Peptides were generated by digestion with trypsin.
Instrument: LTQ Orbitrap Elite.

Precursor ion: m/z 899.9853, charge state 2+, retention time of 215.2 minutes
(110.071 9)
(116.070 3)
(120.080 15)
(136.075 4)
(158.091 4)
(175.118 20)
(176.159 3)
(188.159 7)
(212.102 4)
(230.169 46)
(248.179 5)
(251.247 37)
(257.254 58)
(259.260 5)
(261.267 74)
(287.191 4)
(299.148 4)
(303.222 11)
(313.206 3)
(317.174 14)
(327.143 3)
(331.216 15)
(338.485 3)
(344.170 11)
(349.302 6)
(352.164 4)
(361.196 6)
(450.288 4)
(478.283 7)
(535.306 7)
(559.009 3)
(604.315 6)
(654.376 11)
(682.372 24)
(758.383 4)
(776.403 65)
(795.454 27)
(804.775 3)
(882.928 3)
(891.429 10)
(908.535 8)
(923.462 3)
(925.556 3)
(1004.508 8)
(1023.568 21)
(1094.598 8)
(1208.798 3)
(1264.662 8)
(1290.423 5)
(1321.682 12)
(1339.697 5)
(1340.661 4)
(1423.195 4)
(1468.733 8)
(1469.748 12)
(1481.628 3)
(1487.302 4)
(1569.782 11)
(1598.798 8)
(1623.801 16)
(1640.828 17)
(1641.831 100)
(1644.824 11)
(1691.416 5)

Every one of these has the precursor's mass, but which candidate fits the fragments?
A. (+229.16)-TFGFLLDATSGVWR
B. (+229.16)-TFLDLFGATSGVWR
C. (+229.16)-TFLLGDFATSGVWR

Pick A, (+229.16)-TFGFLLDATSGVWR. b and y ion matches: 18 for A, 11 for B and 12 for C.

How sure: confident
Fragment ions: 776.403 is y7, 230.169 is intact tag, 795.454 is b5, 682.372 is b4, 1023.568 is b7, 175.118 is y1, 120.080 is imm F, 331.216 is b1, 1321.682 is y12, 1469.748 is y13+i, 344.170 is y2-NH3, 654.376 is a4, 303.222 is a1, 891.429 is y8, 1004.508 is y9, 1468.733 is y13, 1264.662 is y11, 1094.598 is b8, 908.535 is b6, 535.306 is b3, 478.283 is b2, 604.315 is y5, 361.196 is y2, 1339.697 is b11, 158.091 is y1-NH3, 758.383 is y7-H2O, 352.164 is int. FGF, 450.288 is a2